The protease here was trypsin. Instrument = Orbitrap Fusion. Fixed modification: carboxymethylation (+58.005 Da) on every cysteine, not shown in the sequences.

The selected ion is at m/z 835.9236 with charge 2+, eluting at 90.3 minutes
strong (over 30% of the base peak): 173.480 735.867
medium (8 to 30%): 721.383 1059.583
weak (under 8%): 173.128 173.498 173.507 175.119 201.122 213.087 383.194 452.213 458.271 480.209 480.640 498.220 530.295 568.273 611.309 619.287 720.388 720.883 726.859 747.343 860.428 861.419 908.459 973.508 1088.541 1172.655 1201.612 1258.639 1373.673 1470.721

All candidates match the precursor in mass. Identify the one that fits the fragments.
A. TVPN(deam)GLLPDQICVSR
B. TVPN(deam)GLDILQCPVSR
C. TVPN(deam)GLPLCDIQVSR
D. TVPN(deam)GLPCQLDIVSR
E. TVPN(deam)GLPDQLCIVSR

TVPN(deam)GLDILQCPVSR, candidate B.

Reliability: near certain, 99%
Annotated peaks: 175.119 (y1); 458.271 (y4); 619.287 (y5); 747.343 (y6); 860.428 (y7); 973.508 (y8); 1088.541 (y9); 1201.612 (y10); 1258.639 (y11); 1373.673 (y12); 1470.721 (y13); 735.867 (y13(2+)); 201.122 (b2); 726.859 (y13-18(2+)); 452.213 (b5-18); 173.128 (a2); 213.087 (int(PN(deam))); 383.194 (int(PN(deam)GL)); 498.220 (int(PN(deam)GLD))